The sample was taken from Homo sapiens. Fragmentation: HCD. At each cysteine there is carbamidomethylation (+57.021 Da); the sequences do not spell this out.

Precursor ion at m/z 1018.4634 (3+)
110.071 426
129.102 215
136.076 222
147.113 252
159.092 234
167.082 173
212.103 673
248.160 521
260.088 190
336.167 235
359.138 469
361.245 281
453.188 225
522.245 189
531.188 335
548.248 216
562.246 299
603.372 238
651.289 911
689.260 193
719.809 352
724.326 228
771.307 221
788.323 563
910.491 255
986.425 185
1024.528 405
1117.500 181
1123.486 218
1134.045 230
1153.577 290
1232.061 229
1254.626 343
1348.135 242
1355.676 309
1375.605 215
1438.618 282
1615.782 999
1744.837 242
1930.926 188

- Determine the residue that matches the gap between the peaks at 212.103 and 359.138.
  Measured gap 147.035 versus residue mass 147.035: a match to methionine (M) with oxidation.

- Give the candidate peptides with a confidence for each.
  PNM[+15.9949]GDSAVPTHWEPYTTENSGYLEITK, 99%

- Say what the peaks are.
  H immonium 110.071
y_1-H2O 129.102
Y immonium 136.076
y_1 147.113
W immonium 159.092
b_2 212.103
y_2 248.160
int GDS 260.088
int PTH 336.167
b_3 359.138
y_3 361.245
int HWE 453.188
int PTHW 522.245
b_5 531.188
b_11^2+ 562.246
y_5 603.372
int PTHWE 651.289
b_7 689.260
b_13^2+ 719.809
b_8-CH4SO 724.326
b_8-NH3 771.307
b_8 788.323
y_8 910.491
b_10 986.425
y_9 1024.528
b_11 1123.486
y_10 1153.577
y_11 1254.626
y_24^2+ 1348.135
y_12 1355.676
b_13 1438.618
y_14 1615.782
y_15 1744.837
y_16 1930.926

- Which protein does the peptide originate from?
  Bile salt-activated lipase (CEL, P19835), residues 497 to 523.

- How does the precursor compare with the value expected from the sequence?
  Using the theoretical m/z of 1018.4660, one obtains an error of -2.5 ppm.

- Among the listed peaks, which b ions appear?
  b2, b3, b5, b7, b8, b10, b11 and b13.

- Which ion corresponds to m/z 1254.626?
  m/z 1254.626 is y_11: the last 11 residues (TENSGYLEITK), charge 1+.